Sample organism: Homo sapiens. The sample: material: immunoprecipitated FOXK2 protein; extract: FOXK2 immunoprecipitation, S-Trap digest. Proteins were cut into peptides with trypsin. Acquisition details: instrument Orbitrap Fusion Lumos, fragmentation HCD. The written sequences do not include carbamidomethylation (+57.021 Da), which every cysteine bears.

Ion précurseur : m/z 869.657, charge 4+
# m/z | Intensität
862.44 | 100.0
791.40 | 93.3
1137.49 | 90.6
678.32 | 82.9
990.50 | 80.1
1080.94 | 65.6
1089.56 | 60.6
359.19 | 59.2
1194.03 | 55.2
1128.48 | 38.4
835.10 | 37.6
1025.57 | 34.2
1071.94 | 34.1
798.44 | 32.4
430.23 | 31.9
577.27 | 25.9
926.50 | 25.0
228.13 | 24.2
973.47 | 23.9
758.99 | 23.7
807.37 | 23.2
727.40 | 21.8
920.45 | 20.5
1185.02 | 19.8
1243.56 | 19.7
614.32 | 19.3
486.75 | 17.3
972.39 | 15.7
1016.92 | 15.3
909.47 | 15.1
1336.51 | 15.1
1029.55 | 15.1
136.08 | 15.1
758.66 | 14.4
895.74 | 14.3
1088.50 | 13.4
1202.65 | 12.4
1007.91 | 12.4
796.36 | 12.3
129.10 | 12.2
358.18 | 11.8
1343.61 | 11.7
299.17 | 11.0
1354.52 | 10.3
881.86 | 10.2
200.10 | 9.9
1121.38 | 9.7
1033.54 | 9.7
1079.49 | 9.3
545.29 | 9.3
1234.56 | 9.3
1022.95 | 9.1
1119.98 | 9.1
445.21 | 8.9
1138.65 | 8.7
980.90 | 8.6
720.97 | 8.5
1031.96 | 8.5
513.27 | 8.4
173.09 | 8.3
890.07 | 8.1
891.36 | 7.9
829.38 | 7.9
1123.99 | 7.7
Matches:
- EASGGDS(ph)PKDDSKPPYSYAQLIVQAITM(ox)APDK [0.60]
- EAS(ph)GGDSPKDDSKPPYSYAQLIVQAITM(ox)APDK [0.25]
- other [0.15]
The doubt is over which residue is modified.
Protein: Forkhead box protein K2 (FOXK2, Q01167); Taxon: Homo sapiens
Interpreted peaks (top candidate): {"129.10": "y1-H2O", "136.08": "Imm-Y", "173.09": "a2", "200.10": "int AQ", "228.13": "int VQ", "299.17": "int VQA", "358.18": "int PPY", "359.19": "y3", "430.23": "y4", "445.21": "int PPYS", "486.75": "y9-H2O^2", "513.27": "y5-CH4SO", "545.29": "y10^2", "577.27": "y5", "614.32": "y6-CH4SO", "678.32": "y6", "720.97": "b20^3", "727.40": "y7-CH4SO", "758.66": "b21^3", "758.99": "b21^3+i", "791.40": "y7", "796.36": "b22^3", "798.44": "y8-CH4SO", "829.38": "b23^3", "862.44": "y8", "895.74": "b25^3", "926.50": "y9-CH4SO", "972.39": "b18-H2O^2", "973.47": "y9-NH3", "990.50": "y9", "1007.91": "b19-H2O^2", "1016.92": "b19^2", "1025.57": "y10-CH4SO", "1031.96": "b20-H3PO4^2", "1071.94": "b20-H2O^2", "1080.94": "b20^2", "1088.50": "b21-H3PO4^2", "1089.56": "y10", "1121.38": "b11-H2O", "1128.48": "b21-H2O^2", "1137.49": "b21^2", "1138.65": "y11-CH4SO", "1185.02": "b22-H2O^2", "1194.03": "b22^2", "1202.65": "y11", "1234.56": "b23-H2O^2", "1243.56": "b23^2", "1336.51": "b13-H2O", "1354.52": "b13"}